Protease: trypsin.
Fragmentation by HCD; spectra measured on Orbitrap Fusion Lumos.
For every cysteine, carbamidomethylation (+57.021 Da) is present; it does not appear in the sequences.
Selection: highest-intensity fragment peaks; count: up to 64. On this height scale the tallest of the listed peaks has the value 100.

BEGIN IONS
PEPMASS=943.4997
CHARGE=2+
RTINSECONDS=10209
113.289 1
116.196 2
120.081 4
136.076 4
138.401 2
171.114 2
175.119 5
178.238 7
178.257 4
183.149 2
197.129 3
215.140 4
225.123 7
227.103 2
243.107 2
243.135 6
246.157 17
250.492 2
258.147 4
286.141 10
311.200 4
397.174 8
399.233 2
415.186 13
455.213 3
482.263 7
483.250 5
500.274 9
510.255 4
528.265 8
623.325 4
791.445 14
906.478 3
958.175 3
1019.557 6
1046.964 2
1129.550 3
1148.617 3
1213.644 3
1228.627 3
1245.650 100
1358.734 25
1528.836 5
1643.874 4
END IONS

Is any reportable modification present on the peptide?
No, nothing to report.

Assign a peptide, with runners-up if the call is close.
1. ELDGIIPELDAFIVDAR (0.99)

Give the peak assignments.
{"1245.650": "y11", "1358.734": "y12", "246.157": "y2", "791.445": "y7", "415.186": "b4", "286.141": "int LDG", "500.274": "a5", "528.265": "b5", "397.174": "b4-H2O", "225.123": "b2-H2O", "1019.557": "y9", "243.135": "b2", "175.119": "y1", "1528.836": "y14", "623.325": "y11++", "1643.874": "y15", "510.255": "b5-H2O", "215.140": "a2", "120.081": "imm(F)", "1228.627": "y11-NH3", "1148.617": "y10", "906.478": "y8", "455.213": "int PELD", "227.103": "int PE", "171.114": "int GI"}

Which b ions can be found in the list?
b2, b4 and b5.

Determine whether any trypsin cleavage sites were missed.
No, none.